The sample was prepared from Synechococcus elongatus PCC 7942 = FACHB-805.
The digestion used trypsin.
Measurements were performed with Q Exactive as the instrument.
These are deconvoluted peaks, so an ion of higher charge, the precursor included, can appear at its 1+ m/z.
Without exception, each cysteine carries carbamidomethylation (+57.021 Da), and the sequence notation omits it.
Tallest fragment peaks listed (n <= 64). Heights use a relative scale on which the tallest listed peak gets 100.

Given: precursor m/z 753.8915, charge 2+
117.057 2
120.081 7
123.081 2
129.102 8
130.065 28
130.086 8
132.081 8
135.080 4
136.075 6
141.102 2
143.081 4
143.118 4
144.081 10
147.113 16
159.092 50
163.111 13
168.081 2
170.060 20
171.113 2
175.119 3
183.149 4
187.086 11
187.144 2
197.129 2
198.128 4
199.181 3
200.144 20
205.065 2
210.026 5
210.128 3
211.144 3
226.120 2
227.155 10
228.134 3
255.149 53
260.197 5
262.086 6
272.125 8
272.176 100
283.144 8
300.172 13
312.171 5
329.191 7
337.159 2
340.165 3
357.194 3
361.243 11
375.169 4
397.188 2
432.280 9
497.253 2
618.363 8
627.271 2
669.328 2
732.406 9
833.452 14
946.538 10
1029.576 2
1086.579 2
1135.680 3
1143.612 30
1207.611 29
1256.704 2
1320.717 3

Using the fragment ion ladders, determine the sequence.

The neutral mass calculated from the precursor m/z 753.8915 and charge 2+ is 1505.768 Da.

Reading from the C-terminal end, the y series starts at water plus a proton (19.018):
y1 147.113: +128.095 = K
y2 260.197: +113.084 = L/I
y3 361.243: +101.046 = T
y4 432.280: +71.037 = A
y5 618.363: +186.083 = W
y6 732.406: +114.043 = N
y7 833.452: +101.046 = T
y8 946.538: +113.086 = L/I
y? 1207.611: +261.073 = a gap that fits C(+57.02) + T, or M(+15.99) + N (order open)
What is left from the last y ion to MH+: 299.16 = a gap that fits L/I + W (order open)

The b ladder begins at 1.007 (a proton) and is read from the N-terminus:
b2 300.172: +299.165 = a gap that fits L/I + W (order open)
b3 357.194: +57.022 = G

From b 357.194, y 946.538 and the neutral mass: 204.05 = a gap that fits G + M(+15.99) (order open)

Sequence with mass gaps: [299.165 Da]G[204.05 Da]LTNWATLK. L is written for L/I.

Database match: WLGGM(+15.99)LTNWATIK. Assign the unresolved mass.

299.165 = WL (calculated 299.163)
204.05 = GM(+15.99) (calculated 204.057)
The whole peptide comes to 1505.770 Da, against 1505.768 measured.

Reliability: 0.99
Peak assignments:
m/z 129.10: y(1)-H2O
m/z 130.09: y(1)-NH3
m/z 143.12: internal-LG-CO
m/z 147.11: y(1)
m/z 159.09: immonium W
m/z 171.11: internal-LG
m/z 205.07: internal-GM(+15.99)
m/z 228.13: internal-LGG
m/z 260.20: y(2)
m/z 262.09: internal-GGM(+15.99)
m/z 272.18: a(2)
m/z 300.17: b(2)
m/z 357.19: b(3)
m/z 361.24: y(3)
m/z 375.17: internal-LGGM(+15.99)
m/z 432.28: y(4)
m/z 497.25: b(5)-CH4SO
m/z 618.36: y(5)
m/z 732.41: y(6)
m/z 833.45: y(7)
m/z 946.54: y(8)
m/z 1029.58: y(9)-CH4SO
m/z 1143.61: y(11)-CH4SO
m/z 1207.61: y(11)
m/z 1256.70: y(12)-CH4SO
m/z 1320.72: y(12)